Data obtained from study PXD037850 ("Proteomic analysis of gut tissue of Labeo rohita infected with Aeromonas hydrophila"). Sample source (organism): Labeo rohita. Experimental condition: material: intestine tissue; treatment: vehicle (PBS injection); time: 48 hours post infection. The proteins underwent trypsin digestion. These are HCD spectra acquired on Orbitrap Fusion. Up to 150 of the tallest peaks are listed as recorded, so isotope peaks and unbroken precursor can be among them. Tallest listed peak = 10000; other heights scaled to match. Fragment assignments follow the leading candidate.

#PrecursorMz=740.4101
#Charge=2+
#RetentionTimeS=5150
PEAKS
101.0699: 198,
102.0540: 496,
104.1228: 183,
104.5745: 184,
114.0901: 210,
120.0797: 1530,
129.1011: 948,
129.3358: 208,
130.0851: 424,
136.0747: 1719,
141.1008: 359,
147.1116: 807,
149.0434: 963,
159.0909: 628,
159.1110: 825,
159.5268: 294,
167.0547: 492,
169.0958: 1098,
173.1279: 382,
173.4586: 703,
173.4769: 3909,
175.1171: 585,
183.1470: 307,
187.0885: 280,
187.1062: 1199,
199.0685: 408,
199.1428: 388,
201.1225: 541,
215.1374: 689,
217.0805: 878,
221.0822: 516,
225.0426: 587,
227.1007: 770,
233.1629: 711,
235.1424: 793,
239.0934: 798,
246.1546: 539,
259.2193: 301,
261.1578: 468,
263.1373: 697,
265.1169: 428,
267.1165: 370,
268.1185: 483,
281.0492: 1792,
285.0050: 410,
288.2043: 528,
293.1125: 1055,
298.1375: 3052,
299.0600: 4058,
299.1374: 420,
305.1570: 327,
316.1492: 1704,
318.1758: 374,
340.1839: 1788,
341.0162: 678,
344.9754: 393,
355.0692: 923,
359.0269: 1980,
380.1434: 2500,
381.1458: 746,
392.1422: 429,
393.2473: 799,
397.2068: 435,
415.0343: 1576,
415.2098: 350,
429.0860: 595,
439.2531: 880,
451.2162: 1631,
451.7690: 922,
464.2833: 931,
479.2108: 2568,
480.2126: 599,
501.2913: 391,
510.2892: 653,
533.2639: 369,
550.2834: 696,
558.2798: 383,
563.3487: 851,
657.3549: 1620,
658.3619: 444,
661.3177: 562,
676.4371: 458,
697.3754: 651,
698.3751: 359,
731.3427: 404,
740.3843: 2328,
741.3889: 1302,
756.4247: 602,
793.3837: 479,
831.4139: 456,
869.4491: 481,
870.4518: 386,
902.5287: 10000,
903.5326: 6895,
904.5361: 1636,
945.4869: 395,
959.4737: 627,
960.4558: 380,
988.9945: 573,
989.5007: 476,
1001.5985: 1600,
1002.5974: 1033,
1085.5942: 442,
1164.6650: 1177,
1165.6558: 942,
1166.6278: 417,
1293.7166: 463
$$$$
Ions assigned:
102.05 immonium E
120.08 immonium F
129.10 y1-H2O
130.09 y1-NH3
136.07 immonium Y
147.11 y1
159.11 a2
169.10 b2-H2O
187.11 b2
298.14 b3-H2O
316.15 b3
340.18 internal PEI
380.14 internal SEY
381.15 internal SEY+i
393.25 y3
439.25 internal VPEI
451.22 a4
451.77 y8^2
464.28 y4
479.21 b4
480.21 b4+i
510.29 internal PEIVA
563.35 y5
657.35 internal PEIVAF
658.36 internal PEIVAF+i
676.44 y6
902.53 y8
903.53 y8+i
904.54 y8+2i
1001.60 y9
1002.60 y9+i
1164.67 y10
1293.72 y11
Shortlist:
  VSEYVPEIVAFVK - confident
Modified residues: none
Formula: C71H110N14O20
Theoretical neutral mass: 1478.8021 Da
Precursor error: +2.4 ppm
Explained intensity: 52%
Cleavages seen: 9 of 12
Order not fixed by the main ion series: V1-S2, P6-E7, F11-V12